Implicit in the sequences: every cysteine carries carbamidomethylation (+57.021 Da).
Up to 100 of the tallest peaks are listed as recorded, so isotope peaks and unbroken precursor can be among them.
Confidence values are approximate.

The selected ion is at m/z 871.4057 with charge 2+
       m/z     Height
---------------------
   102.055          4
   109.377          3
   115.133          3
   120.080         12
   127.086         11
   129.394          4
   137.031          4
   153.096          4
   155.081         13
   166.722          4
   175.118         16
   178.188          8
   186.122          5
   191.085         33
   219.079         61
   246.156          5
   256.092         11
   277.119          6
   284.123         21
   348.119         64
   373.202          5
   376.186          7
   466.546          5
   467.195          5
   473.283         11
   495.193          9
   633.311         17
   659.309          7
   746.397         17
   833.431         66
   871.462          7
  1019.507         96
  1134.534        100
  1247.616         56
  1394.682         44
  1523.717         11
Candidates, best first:
#1 M[Oxidation]AEFLDWSLCNLAR - confident, 99%
Modified residues: oxidation on M1
Chemical formula: C76H116N20O23S2
Calculated mass: 1740.7964 Da
Precursor error: +0.3 ppm
Intensity explained: 89%
Cleavages seen: 11 of 13
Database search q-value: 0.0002
Order not shown by the fragments: M1-A2, N11-L12
Peak labels: 1134.534 y9, 1019.507 y8, 833.431 y7, 348.119 b3, 219.079 b2, 1247.616 y10, 1394.682 y11, 191.085 a2, 284.123 b3-CH4SO, 746.397 y6, 633.311 y5, 175.118 y1, 155.081 b2-CH4SO, 120.080 imm F, 1523.717 y12, 473.283 y4, 495.193 b4, 376.186 internal-FLD, 277.119 internal-EF, 246.156 y2, 467.195 a4, 102.055 imm E

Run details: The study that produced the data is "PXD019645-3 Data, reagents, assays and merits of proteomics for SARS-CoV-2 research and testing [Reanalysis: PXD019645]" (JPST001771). Experimental condition: material: cells. The digesting enzyme was trypsin. Instrument for these spectra: Orbitrap Fusion Lumos.